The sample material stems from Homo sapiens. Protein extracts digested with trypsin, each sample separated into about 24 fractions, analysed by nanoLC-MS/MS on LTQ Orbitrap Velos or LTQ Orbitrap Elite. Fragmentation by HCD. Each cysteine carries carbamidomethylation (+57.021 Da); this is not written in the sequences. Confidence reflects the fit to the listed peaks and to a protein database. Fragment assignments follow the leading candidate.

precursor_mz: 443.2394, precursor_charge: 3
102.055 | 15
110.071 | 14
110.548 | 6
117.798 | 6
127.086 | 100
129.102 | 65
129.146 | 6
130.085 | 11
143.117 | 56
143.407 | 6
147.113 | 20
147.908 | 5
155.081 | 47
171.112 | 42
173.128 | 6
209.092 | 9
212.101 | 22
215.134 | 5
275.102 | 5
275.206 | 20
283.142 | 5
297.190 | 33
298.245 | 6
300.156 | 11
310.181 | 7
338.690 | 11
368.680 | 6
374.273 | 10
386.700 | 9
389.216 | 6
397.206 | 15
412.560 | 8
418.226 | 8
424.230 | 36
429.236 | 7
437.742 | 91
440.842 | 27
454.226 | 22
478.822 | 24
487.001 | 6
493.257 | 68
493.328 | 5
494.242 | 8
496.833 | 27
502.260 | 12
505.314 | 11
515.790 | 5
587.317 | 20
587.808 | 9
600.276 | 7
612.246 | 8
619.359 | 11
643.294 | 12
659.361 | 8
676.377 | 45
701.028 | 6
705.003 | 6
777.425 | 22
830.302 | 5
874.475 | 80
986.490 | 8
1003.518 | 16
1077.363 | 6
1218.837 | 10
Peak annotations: 102.055: Imm-E; 127.086: a2; 129.102: y1-H2O; 130.085: y1-NH3; 143.117: int. GI-CO; 147.113: y1; 155.081: b2; 171.112: int. GI; 212.101: b3; 275.206: y2; 300.156: int. GIE; 310.181: y5++; 338.690: y6++; 374.273: y3; 389.216: y7++; 397.206: int. PGIE; 424.230: y12+++; 437.742: y8++; 454.226: b5; 493.257: y9-H2O++; 502.260: y9++; 505.314: y4; 587.317: y11++; 600.276: int. PTGNMV; 619.359: y5; 676.377: y6; 777.425: y7; 874.475: y8; 986.490: y9-NH3; 1003.518: y9
Shortlist:
#1 GPGIEPTGNMVKK (confidence 99%)
Mods: none; Molecular formula: C57H98N16O18S; Calculated mass: 1326.6966 Da; Precursor error: -0.2 ppm; Bond coverage: 12 of 12; Source protein: Filamin-A (FLNA, P21333); Location: 288-300; Organism: Homo sapiens; Precursor neutral mass: 1326.696 Da